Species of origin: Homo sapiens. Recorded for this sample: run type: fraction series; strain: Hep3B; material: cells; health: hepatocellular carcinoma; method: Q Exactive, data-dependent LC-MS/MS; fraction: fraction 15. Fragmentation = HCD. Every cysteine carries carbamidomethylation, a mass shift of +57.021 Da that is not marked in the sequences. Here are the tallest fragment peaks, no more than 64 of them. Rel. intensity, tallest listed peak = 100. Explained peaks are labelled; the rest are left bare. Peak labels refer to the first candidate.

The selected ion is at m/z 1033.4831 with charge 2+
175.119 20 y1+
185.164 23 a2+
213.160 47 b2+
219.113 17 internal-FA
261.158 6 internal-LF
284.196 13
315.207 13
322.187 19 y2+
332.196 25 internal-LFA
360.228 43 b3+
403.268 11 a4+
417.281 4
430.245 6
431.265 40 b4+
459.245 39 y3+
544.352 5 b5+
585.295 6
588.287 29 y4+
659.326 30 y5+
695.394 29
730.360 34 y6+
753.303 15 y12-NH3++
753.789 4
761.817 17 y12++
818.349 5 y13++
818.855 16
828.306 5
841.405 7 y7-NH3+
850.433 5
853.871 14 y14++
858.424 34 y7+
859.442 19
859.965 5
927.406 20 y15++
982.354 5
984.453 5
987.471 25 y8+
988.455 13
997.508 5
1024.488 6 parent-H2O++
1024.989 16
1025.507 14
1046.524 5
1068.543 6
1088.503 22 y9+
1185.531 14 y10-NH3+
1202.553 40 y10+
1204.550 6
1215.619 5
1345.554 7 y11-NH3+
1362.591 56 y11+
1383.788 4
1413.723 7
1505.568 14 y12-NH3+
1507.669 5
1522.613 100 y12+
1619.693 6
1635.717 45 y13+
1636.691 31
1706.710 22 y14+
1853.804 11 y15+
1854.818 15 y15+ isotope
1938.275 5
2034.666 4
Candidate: VLFALCCNTEQAAEHFR
Confidence: firm
Close rivals: nothing close
Modified residues: only the fixed ones | Elemental formula: C89H136N26O27S2 | Theoretical neutral mass: 2064.9510 Da | Intensity explained: 76% | Species: Homo sapiens | Order not fixed by the main ion series: V1-L2